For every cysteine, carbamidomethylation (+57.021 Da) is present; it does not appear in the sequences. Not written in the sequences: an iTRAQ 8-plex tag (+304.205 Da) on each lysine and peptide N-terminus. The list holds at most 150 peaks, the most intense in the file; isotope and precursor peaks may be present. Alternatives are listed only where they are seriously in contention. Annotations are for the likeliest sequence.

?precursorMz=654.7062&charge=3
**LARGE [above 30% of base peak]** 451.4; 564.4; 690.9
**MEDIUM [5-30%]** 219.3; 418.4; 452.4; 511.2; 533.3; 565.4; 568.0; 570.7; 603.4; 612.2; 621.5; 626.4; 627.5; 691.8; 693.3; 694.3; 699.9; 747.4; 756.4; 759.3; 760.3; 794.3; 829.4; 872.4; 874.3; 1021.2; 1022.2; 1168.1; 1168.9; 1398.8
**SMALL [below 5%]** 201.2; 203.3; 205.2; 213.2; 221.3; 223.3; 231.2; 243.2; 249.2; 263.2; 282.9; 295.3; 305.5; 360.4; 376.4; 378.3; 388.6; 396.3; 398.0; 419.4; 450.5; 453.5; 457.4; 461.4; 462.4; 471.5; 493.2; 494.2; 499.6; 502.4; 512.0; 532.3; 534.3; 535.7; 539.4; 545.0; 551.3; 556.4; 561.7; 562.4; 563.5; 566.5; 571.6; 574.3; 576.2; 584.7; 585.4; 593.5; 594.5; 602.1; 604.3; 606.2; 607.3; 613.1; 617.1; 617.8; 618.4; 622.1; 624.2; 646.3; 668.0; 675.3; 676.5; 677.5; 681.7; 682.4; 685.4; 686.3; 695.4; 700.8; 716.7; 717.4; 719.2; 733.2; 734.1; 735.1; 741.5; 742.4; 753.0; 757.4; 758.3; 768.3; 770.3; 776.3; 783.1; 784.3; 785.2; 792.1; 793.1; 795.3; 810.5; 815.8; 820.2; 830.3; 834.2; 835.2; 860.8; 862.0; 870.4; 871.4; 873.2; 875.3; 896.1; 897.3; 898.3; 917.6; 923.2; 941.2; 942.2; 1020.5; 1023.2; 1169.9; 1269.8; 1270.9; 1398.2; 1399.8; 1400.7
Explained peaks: 451.4 [y1+ +K]; 564.4 [y2+ +I]; 693.3 [y3+ +E]; 794.3 [y4+ +T]; 533.3 [b2+ +LD]; 646.3 [b3+ +I]; 759.3 [b4+ +L]; 874.3 [b5+ +D]; 1021.2 [b6+ +M[+15.9949]]; 511.2 [b6++]; 699.9 [b9++ +FTE]; 756.4 [b10++ +I]; 675.3 [y3-H2O+]; 776.3 [y4-H2O+]; 626.4 [b8-H2O++]; 690.9 [b9-H2O++]; 452.4 [y1+ isotope]; 534.3 [b2+ isotope]; 565.4 [y2+ isotope]; 676.5 [y3-H2O+ isotope]; 694.3 [y3+ isotope]; 760.3 [b4+ isotope]; 795.3 [y4+ isotope]; 875.3 [b5+ isotope]; 1022.2 [b6+ isotope]
Top candidate: LDILDM[+15.9949]FTEIK
Confidence: 0.99
Modified residues: oxidation on M6
Bond coverage: 9 of 10
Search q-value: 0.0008
Observed mass: 1961.097 Da
Order not shown by the fragments: L1-D2

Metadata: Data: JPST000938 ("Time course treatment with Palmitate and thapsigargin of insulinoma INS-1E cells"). organism=Rattus rattus. Conditions of this sample: material: INS-1E insulinoma cells; strain: INS-1E. Cleaved with trypsin. The instrument was LTQ Orbitrap Velos, and the fragmentation method was CID. MS2 resolution: low (0.5 m/z tolerance).